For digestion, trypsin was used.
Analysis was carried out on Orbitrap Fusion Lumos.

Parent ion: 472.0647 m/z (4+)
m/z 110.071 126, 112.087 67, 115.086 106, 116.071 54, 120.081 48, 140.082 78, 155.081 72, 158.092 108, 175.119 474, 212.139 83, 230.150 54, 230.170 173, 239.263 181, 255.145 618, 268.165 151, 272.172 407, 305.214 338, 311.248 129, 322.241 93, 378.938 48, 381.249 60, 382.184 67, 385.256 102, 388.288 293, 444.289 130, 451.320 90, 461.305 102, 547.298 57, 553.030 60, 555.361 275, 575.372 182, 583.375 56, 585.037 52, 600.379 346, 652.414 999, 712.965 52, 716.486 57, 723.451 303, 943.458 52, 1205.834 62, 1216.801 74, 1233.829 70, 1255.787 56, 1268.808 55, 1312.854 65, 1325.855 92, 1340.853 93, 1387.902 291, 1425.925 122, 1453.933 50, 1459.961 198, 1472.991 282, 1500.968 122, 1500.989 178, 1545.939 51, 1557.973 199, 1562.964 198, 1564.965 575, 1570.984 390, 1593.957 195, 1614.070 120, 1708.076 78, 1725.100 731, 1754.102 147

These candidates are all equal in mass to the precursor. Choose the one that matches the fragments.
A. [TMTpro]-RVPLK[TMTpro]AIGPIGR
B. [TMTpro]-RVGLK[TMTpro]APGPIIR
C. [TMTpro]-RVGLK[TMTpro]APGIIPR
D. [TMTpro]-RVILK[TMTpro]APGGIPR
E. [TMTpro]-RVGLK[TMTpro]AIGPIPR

The peptide is [TMTpro]-RVGLK[TMTpro]APGIIPR (C).

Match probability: 0.99
Fragment annotation: [(652.414, "y6"), (255.145, "y2-NH3"), (175.119, "y1"), (272.172, "y2"), (600.379, "b3-NH3"), (305.214, "intact tag"), (723.451, "y7"), (1387.902, "b8"), (1472.991, "a9"), (555.361, "y5"), (1500.989, "b9"), (268.165, "int PGI"), (1614.070, "b10"), (158.092, "y1-NH3"), (385.256, "y3"), (1325.855, "y10"), (1216.801, "b6-NH3"), (155.081, "int PG"), (1233.829, "b6"), (112.087, "R-NH3 immonium"), (1205.834, "a6"), (381.249, "int PGII"), (712.965, "y11²⁺")]